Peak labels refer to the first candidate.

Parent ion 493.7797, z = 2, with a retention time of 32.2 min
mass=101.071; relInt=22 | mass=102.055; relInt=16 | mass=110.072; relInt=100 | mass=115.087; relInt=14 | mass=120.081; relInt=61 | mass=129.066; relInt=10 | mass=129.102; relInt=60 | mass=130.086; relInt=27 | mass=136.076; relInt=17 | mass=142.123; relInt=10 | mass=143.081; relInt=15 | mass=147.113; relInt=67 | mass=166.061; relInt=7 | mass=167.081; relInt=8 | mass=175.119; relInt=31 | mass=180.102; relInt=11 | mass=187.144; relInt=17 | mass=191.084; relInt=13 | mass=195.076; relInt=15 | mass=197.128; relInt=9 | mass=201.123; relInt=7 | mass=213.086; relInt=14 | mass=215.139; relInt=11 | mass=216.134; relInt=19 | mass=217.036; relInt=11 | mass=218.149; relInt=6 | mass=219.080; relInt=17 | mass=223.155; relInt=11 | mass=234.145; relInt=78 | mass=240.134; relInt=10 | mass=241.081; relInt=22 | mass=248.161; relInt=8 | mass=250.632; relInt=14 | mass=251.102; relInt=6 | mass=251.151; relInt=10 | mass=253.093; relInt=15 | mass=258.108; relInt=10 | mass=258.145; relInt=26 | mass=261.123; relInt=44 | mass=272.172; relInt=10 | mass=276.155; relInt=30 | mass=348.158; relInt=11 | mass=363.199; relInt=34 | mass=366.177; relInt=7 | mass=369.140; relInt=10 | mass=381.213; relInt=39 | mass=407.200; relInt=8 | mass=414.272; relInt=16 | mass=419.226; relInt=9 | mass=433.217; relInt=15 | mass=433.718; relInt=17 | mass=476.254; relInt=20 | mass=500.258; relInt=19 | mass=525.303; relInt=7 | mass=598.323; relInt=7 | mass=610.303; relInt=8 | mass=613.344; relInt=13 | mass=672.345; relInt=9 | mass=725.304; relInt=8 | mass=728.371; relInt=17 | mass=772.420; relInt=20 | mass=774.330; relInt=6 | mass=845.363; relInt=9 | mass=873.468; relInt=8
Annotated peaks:
y1 +K 147.113
y2 +A 218.149
y4 +PV 414.272
y7 +TEQ 772.420
y8 +T 873.468
b2 +LT 215.139
y1-H2O 129.102
y1-NH3 130.086
y2-NH3 201.123
y5-NH3 525.303
b2-H2O 197.128
a2 187.144
imm. Q 101.071
imm. E 102.055
Top candidate: LTTEQPVAK
How sure: 0.99
Not ruled out: none
Elemental formula: C43H75N11O15
Mass error: +0.4 ppm
Bonds covered: 5 of 8
Neutral mass: 985.545 Da

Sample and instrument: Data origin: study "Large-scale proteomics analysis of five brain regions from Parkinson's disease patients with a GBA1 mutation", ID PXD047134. Organism(s): Homo sapiens. Non-targeted proteomics of post-mortem brain tissue from Parkinson's disease patients with a GBA1 mutation, idiopathic Parkinson's disease patients and matched controls. The study asks how protein levels and pathways differ between these groups across five brain regions. Conditions of this sample: material: brain tissue; clinical group: idiopathic Parkinson's disease. The proteins were cleaved with trypsin. Fragmentation by HCD; spectra measured on Q Exactive HF.